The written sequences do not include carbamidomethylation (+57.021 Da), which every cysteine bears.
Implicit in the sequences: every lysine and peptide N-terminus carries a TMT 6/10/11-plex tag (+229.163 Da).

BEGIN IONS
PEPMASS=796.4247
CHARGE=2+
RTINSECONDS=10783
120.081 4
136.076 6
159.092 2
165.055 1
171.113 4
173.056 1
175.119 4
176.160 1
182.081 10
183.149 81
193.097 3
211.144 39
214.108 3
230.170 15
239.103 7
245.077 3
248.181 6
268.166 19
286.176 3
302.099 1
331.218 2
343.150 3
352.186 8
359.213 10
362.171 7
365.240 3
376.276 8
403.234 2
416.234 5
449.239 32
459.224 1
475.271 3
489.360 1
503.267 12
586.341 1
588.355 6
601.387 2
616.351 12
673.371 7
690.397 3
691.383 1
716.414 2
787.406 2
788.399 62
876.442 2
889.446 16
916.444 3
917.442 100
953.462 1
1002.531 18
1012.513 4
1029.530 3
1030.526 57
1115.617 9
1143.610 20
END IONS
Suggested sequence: EGSLGDELLPLGY [0.99]
PTMs: only the fixed ones
Chemical formula: C69[13C]4H115N14[15N]O24
Error: +0.3 ppm
Explained intensity: 88%
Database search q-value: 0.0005
Source protein: BTB/POZ domain-containing protein KCTD12 (KCTD12, Q96CX2)
Position in protein: 149-161
Annotation:
b(7)	917.442
int(LP-CO)	183.149
b(6)	788.399
b(8)	1030.526
int(LP)	211.144
y(4)	449.239
b(9)	1143.610
int(PLG)	268.166
a(8)	1002.531
a(7)	889.446
cleaved tag	230.170
b(4)	616.351
b(3)	503.267
b(1)	359.213
y(1)	182.081
a(9)	1115.617
y(3)	352.186
b(5)	673.371
y(2)	239.103
a(4)	588.355
immonium Y	136.076
b(2)	416.234
int(LG)	171.113
b(8)-H2O	1012.513
a(3)	475.271
int(DE)	245.077
a(1)	331.218
int(GDE)	302.099
int(GD)	173.056

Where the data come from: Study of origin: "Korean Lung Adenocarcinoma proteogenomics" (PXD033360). The sample was sourced from Homo sapiens. The sample: material: lung tissue; clinical group: never-smoker lung adenocarcinoma without EGFR or ALK alteration; extract: tryptic peptides, high-pH reversed-phase fraction, global proteome; fraction: 22. Proteins were cut into peptides with trypsin. Instrument = Q Exactive; fragmentation = HCD.